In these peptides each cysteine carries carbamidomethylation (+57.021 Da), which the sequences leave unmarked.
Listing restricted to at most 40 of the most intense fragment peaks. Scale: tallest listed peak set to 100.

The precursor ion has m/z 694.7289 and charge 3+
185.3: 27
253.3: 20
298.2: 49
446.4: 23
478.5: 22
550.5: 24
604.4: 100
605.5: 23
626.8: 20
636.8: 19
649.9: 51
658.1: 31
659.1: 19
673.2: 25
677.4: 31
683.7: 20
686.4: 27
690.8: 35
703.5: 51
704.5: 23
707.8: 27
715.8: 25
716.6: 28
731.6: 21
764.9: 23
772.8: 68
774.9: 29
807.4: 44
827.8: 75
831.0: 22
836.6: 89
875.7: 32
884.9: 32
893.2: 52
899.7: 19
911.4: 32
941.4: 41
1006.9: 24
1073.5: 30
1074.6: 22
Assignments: b2 = 185.3; b3 = 298.2; y4 = 446.4; y6 = 604.4; y6 M+1 = 605.5; b11(2+) = 626.8; b12(2+) = 690.8; y7 = 703.5; y7 M+1 = 704.5; y13(2+) = 715.8; y14(2+) = 772.8; y15(2+) = 836.6; y16(2+) = 893.2; y10 = 1073.5; y10 M+1 = 1074.6
Peptide call: AIILQIDNKNQQVSASALR (confidence 99%)
Matched intensity: 46%
Bond coverage: 10 of 18
Observed mass: 2081.165 Da

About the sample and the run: Taxon: Arabidopsis thaliana. The sample was digested using trypsin. The measurements were made on Orbitrap Fusion. Fragment tolerance: 0.5 m/z.